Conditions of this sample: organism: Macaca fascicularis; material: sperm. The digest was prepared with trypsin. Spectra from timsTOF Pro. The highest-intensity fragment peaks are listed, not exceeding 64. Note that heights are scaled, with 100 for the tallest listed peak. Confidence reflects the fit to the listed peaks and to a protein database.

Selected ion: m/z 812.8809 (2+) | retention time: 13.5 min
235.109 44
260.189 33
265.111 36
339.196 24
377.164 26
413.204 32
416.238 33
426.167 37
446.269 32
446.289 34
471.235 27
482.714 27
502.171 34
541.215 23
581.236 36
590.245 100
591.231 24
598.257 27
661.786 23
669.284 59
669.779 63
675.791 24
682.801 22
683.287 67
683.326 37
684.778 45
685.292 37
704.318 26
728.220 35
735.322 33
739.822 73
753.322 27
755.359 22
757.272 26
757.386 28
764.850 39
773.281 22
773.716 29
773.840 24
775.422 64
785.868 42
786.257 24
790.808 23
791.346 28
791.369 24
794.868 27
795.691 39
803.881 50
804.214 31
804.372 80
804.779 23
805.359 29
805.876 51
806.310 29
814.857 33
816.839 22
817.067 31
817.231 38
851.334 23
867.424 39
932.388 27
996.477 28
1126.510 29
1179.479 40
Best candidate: RHC[Carbamidomethyl]SGHDLSEWLK (prob. 95%)
Mods: carbamidomethylation on C3
Backbone bonds with an ion: 6 of 12
Precursor neutral mass: 1623.747 Da
Stretches of unproven order: R1-S4, H6-D7, L8-E10
Matched peaks: b10^2 at 590.245 | precursor-17^2 at 804.372 | b12^2 at 739.822 | b11^2 at 683.287 | y6 at 775.422 | precursor-18^2 at 803.881 | b10 at 1179.479 | b10-18^2 at 581.236 | y2 at 260.189 | y3 at 446.269 | b5 at 598.257 | b4 at 541.215